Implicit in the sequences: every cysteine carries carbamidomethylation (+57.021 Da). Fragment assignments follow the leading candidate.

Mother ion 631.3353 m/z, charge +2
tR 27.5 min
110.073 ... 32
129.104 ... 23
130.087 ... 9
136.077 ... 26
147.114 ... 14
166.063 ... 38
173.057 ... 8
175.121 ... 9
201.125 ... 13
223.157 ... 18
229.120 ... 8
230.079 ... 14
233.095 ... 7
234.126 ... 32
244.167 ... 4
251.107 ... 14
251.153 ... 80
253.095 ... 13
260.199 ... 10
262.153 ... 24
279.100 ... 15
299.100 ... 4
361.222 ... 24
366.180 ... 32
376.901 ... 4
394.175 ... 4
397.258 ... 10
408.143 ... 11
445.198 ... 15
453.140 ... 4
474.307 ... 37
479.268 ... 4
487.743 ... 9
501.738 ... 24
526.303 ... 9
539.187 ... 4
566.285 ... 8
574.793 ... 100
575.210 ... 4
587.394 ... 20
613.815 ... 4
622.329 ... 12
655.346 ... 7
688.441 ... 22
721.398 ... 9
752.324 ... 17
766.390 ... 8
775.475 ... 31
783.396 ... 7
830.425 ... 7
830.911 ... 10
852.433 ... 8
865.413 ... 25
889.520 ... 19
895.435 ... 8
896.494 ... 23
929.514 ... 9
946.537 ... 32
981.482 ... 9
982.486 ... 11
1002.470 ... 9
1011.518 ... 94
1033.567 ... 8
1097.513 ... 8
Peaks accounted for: 147.114 y1 +K | 260.199 y2 +I | 397.258 y3 +H | 526.303 y4 +E | 655.346 y5 +E | 896.494 y7 +LQ | 1011.518 y8 +D | 574.793 y9++ +H | 251.153 b2 +IH | 366.180 b3 +D | 479.268 b4 +L | 865.413 b7 +QEE | 1002.470 b8 +H | 501.738 b8++ | 129.104 y1-H2O | 130.087 y1-NH3 | 566.285 y9-NH3++ | 223.157 a2 | 622.329 p-H2O++ | 201.125 internal DL-CO | 229.120 internal DL | 253.095 internal HD | 110.073 imm. H
Peptide: IHDLQEEHIK
Conf.: secure
Competing matches: -
Mass error: +7.8 ppm; Intensity explained: 51%; Backbone bonds with an ion: 9 of 9; Organism: Homo sapiens; Order not shown by the fragments: none

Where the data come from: Sample from Homo sapiens. Fragmentation technique: HCD.